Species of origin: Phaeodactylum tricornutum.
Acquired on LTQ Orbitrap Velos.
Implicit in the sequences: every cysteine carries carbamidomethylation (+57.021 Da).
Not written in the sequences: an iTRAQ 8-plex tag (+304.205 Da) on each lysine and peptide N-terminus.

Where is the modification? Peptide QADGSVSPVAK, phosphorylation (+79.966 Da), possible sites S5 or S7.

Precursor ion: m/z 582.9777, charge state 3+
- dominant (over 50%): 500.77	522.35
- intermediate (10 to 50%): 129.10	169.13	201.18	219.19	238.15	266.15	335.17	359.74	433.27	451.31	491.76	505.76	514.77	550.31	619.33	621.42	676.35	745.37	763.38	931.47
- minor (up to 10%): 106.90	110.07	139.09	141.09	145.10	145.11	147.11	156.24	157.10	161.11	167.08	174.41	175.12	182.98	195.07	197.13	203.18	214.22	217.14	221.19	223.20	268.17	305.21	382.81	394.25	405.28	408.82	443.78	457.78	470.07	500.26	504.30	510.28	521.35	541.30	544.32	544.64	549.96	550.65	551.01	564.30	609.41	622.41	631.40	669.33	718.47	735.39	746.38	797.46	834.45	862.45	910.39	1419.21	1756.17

What is seen for b5 at 763.38 and b6 at 862.45 fits S7 and does not fit S5. Site assignment: S7 (QADGSVS(ph)PVAK).

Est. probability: 0.99
What each peak is: 169.13 is int(PV-CO) | 197.13 is int(PV) | 305.21 is tag ion | 359.74 is y4++ | 394.25 is y5-H3PO4++ | 433.27 is b1 | 443.78 is y6-H3PO4++ | 451.31 is y1 | 504.30 is b2 | 522.35 is y2 | 619.33 is b3 | 621.42 is y3 | 676.35 is b4 | 718.47 is y4 | 735.39 is a5 | 745.37 is b5-H2O | 746.38 is b5-H2O isotope | 763.38 is b5 | 834.45 is a6 | 862.45 is b6 | 931.47 is b7-H3PO4